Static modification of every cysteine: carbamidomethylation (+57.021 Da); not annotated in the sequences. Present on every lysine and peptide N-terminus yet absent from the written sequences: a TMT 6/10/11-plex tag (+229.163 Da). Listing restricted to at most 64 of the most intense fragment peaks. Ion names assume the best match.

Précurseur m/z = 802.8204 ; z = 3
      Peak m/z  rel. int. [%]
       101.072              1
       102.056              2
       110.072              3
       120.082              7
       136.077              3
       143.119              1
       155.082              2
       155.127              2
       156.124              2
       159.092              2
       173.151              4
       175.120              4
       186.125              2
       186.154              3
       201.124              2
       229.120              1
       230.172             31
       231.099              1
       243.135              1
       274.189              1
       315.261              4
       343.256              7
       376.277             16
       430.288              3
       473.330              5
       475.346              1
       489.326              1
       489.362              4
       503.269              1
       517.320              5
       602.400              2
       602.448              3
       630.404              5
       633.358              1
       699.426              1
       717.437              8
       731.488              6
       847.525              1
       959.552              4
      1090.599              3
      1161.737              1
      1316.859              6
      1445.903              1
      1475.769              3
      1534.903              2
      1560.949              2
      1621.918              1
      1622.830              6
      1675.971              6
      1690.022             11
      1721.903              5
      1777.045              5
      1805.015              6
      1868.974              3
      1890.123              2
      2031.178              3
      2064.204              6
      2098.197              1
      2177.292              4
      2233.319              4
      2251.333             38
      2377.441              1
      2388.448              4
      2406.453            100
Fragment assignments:
ion	m/z
immonium E	102.056
immonium F	120.082
tag ion	230.172
a1	315.261
b1	343.256
y1	376.277
b2	430.288
a3	489.326
y2	489.362
b3	517.320
y3	602.448
b4	630.404
b5-H2O	699.426
b5	717.437
y4	731.488
b13(2+)	959.552
b8	1090.599
y7	1316.859
y8	1445.903
b10	1560.949
b11	1675.971
y10	1690.022
y11	1777.045
b12	1805.015
b14	2031.178
y14	2064.204
precursor	2406.453
Likeliest peptide: LSSLSPFELKDELIK
ID confidence: confident
PTMs: only the fixed ones; Chemical formula: C103[13C]12H191N20[15N]3O31; Calculated monoisotopic mass: 2405.4390 Da; Precursor mass error: +0.2 ppm; Intensity explained: 68%; Bonds covered: 12 of 14; Protein: Aminotransferase (asdA, Q0K7D7); Stretches of unproven order: P6-F7, L9-K10

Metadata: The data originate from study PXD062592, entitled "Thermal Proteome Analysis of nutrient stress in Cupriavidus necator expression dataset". The sample was prepared from Cupriavidus necator H16. The sample: strain: H16; material: cells. The peptides result from digestion with trypsin. Which instrument? Q Exactive. Note that fragments of known charge are reported as if singly charged.